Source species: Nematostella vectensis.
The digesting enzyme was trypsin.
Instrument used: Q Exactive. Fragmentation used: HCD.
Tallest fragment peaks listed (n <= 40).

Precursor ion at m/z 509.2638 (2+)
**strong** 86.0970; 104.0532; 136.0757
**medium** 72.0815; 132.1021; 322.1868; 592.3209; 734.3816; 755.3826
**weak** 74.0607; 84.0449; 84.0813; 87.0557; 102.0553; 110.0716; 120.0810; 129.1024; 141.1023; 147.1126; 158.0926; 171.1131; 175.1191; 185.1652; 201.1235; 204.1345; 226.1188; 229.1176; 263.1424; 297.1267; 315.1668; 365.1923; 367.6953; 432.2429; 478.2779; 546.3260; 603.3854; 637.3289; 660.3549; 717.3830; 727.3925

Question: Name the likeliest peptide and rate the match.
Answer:
#1 HGGILNYMI - 98%

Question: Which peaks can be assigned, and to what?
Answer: 86.10 = immonium L/I, 87.06 = immonium N, 104.05 = immonium M, 110.07 = immonium H, 132.10 = y1, 136.08 = immonium Y, 171.11 = internal GI, 263.14 = y2, 365.19 = b4, 478.28 = b5, 592.32 = b6, 727.39 = a7, 755.38 = b7

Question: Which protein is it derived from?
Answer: Cytoplasmic aconitate hydratase (NEMVEDRAFT_v1g93721, A7RU37), residues 849 to 857.

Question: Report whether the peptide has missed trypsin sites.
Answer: There are none.

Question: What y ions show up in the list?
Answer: y1 and y2.

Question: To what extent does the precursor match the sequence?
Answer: Error +1.7 ppm vs. calculated m/z 509.2629.